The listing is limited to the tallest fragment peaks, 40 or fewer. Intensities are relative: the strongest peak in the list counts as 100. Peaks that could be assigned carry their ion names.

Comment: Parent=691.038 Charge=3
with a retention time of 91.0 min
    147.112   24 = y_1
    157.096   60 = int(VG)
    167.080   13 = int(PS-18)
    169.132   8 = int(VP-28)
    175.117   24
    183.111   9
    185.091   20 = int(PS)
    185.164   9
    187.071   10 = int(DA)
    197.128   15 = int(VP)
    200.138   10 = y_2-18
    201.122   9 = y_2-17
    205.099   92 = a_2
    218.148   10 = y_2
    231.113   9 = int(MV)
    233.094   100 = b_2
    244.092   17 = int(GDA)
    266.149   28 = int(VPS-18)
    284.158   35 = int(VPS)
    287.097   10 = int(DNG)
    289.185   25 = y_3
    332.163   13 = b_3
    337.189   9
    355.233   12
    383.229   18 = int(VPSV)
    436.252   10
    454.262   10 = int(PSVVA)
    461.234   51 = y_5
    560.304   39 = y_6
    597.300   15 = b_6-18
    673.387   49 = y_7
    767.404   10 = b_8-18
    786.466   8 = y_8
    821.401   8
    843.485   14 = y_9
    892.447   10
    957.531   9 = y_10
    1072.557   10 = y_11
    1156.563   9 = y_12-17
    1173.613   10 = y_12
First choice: TMVPSVVALTDNGLIVGDAAK
Confidence in the match: almost certain
Could also be: none close
Mods: none; Molecular formula: C90H155N23O30S; Monoisotopic mass: 2070.1031 Da; Backbone bonds with an ion: 13 of 20; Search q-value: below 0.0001; Protein: Chaperone protein DnaK (dnaK, A0A0K2GIK4); Residues: 34-54; Species: Nitrospira moscoviensis; Observed mass: 2070.092 Da; Order not shown by the fragments: T1-M2, P4-L9, G17-D18

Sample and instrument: Sample origin: Nitrospira moscoviensis. Recorded for this sample: run type: fraction series; strain: M-1; genome: NZ_CP011801.1; material: cells; medium: NOB mineral salts medium with nitrite; setting: membrane bioreactor, steady state; extract: soluble protein fraction, high pH reversed-phase fractionated; fraction: high pH fraction 6. Digested with trypsin. Data were collected on Q Exactive.